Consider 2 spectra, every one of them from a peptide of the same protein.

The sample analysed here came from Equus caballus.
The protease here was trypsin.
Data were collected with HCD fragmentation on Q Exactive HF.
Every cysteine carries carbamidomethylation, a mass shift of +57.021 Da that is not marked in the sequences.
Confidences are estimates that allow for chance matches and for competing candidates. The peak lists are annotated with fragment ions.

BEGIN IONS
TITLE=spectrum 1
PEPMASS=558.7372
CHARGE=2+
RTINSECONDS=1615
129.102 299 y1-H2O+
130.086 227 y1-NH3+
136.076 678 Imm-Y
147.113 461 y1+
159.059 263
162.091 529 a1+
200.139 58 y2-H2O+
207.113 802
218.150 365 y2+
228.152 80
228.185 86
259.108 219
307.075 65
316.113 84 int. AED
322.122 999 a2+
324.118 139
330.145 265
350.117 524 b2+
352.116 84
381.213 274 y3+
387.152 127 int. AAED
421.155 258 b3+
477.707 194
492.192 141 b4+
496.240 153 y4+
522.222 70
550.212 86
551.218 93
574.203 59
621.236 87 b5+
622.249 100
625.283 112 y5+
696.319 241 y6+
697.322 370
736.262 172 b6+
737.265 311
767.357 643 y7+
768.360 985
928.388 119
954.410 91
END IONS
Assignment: (+26)-YCAAEDYAK, probability 90%

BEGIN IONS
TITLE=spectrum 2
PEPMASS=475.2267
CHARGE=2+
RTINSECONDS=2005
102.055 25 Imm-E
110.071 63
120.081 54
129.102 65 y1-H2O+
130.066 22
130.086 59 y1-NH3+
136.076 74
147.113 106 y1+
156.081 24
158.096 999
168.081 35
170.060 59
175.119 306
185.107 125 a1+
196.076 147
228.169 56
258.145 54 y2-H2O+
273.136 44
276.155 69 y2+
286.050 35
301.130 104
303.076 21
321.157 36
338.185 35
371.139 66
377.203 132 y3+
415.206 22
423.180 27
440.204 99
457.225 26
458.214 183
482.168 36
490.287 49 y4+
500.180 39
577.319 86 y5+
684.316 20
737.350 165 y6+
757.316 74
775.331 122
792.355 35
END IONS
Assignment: (+26)-WCSLTEK, probability 85%

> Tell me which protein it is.
Fibronectin type-II domain-containing protein (LOC100070087, A0A3Q2HNU3).

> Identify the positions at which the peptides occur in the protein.
WCSLTEK (67-73), YCAAEDYAK (80-88).

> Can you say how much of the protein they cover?
16 of 131 residues covered (12%).